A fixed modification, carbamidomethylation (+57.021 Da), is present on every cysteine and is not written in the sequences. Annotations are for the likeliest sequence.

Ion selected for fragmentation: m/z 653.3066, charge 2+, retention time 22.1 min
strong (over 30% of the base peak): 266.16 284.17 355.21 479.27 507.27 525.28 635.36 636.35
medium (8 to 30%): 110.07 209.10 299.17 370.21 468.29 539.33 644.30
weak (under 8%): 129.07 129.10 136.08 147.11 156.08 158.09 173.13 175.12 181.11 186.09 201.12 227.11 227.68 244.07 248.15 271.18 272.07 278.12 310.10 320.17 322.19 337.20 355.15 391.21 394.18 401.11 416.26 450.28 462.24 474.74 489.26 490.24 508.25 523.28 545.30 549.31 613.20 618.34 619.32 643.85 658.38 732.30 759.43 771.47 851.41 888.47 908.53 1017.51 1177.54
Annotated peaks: [(175.12, "y1 +R"), (416.26, "y3 +QL"), (545.30, "y4 +E"), (658.38, "y5 +I"), (759.43, "y6 +T"), (888.47, "y7 +E"), (1017.51, "y8 +E"), (1177.54, "y9 +C"), (158.09, "y1-NH3"), (271.18, "y2-NH3"), (272.07, "b2-NH3"), (401.11, "b3-NH3"), (644.30, "prec-H2O++")]
Candidates:
- QCEETIEQLR: 0.90
Modified residues: only the fixed ones
Precursor mass error: -3.4 ppm
Share of listed intensity explained: 8%
Bond coverage: 8 of 9
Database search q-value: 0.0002
Taxon: Homo sapiens
Neutral mass: 1304.599 Da
Residues the ladder does not order: Q8-L9

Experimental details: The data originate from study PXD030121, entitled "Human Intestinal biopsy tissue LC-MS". The sample was sourced from Homo sapiens. Sample conditions: material: colon biopsy tissue; clinical group: severe ulcerative colitis; treatment: none (no infliximab history). Proteolysis was carried out with trypsin. Mass spectrometer Orbitrap Exploris 480, fragmentation HCD.